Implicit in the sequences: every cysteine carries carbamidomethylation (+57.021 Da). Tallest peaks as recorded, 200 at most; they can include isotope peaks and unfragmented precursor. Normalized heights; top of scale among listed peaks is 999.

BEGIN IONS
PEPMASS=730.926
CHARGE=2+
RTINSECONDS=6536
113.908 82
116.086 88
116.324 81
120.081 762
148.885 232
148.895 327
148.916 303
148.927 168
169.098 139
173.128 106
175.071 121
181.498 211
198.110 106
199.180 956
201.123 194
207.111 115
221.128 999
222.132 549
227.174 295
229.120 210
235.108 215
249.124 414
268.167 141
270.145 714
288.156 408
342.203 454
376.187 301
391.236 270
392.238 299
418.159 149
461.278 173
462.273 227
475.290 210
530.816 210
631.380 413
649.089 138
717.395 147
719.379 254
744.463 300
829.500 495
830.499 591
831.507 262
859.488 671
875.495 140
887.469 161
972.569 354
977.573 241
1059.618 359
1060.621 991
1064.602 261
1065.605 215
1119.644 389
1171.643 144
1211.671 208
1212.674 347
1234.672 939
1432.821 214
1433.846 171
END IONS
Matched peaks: [(120.08, "imm F"), (199.18, "a2"), (227.17, "b2"), (342.20, "b3"), (376.19, "internal IDF"), (475.29, "y4"), (631.38, "y6"), (744.46, "y7"), (859.49, "y8"), (972.57, "y9"), (1119.64, "y10"), (1234.67, "y11")]
Peptide: LIDFLDLGVTNLK
Certainty: 0.90
Modifications: none; Elemental formula: C68H113N15O20; Protein match: RNA helicase (TGME49_313240, S8EUA0); Position in protein: 523-535; Taxon: Toxoplasma gondii; Observed mass: 1459.837 Da

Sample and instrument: Sample organism: Toxoplasma gondii ME49. Experimental condition: strain: ME49; extract: in-gel tryptic digest. Proteolysis was carried out with trypsin. Mass spectrometer used: Orbitrap Eclipse.